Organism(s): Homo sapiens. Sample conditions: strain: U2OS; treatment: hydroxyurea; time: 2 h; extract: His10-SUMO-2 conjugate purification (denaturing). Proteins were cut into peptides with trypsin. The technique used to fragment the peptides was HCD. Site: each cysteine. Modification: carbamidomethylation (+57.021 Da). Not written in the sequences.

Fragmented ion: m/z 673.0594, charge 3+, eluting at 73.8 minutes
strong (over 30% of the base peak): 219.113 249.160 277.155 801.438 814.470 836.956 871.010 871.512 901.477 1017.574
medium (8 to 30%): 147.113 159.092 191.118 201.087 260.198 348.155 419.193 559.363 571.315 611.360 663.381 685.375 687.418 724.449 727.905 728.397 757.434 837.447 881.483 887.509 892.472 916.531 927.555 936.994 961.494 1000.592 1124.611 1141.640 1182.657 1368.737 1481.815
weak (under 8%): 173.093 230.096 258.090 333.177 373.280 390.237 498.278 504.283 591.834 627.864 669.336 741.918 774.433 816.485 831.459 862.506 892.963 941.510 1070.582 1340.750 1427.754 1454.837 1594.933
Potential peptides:
1. YLINNRLITTQQWLIK [very strong]
Modifications: none; Molecular formula: C94H153N25O24; Error: +2.1 ppm; Intensity explained: 48%; Cleavages seen: 13 of 15; From protein: ATP synthase F(0) complex subunit a (MT-ATP6, P00846); Protein positions: 36-51; Stretches of unproven order: N5-R6, T10-Q11
What each peak is: 147.11 [y1]; 159.09 [imm W]; 249.16 [a2]; 260.20 [y2]; 277.16 [b2]; 373.28 [y3]; 390.24 [b3]; 498.28 [internal INNR]; 504.28 [b4]; 559.36 [y4]; 687.42 [y5]; 774.43 [b6]; 814.47 [y13++]; 862.51 [y14-NH3++]; 871.01 [y14++]; 871.51 [y14++ isotope]; 887.51 [b7]; 916.53 [y7]; 927.56 [y15++]; 1000.59 [b8]; 1017.57 [y8]